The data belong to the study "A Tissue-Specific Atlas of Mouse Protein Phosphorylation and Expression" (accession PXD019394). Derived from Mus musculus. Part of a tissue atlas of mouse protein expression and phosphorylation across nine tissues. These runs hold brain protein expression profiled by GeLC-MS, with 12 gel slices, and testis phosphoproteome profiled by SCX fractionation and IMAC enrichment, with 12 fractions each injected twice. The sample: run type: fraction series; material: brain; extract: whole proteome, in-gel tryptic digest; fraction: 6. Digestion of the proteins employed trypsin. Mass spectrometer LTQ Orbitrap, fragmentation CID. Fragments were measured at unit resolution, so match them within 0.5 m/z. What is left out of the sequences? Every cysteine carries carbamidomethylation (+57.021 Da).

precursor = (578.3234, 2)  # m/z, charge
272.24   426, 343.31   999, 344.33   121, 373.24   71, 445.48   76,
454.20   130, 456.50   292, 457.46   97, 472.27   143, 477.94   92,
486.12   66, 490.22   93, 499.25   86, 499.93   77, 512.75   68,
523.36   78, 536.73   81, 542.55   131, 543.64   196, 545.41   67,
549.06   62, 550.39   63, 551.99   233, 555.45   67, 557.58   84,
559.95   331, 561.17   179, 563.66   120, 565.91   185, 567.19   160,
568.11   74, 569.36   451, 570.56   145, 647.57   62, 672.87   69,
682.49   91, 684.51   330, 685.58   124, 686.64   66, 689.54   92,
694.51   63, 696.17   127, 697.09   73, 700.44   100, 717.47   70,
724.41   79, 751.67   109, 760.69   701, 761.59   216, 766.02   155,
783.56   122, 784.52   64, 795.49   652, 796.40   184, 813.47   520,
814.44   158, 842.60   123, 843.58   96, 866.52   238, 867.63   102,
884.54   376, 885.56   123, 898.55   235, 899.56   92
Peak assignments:
272.24: y2 +PR
343.31: y3 +A
456.50: y4 +L
684.51: y6 +DL
783.56: y7 +V
898.55: y8 +D
373.24: b4
472.27: b5 +V
700.44: b7 +DL
813.47: b8 +L
884.54: b9 +A
454.20: b5-H2O
682.49: b7-H2O
795.49: b8-H2O
866.52: b9-H2O
457.46: y4 isotope
685.58: y6 isotope
784.52: y7 isotope
796.40: b8-H2O isotope
814.44: b8 isotope
867.63: b9-H2O isotope
885.56: b9 isotope
899.56: y8 isotope
Leading candidate: ASVDVDLLAPR
Estimated probability: 99%
Chemical formula: C50H86N14O17; Share of listed intensity explained: 51%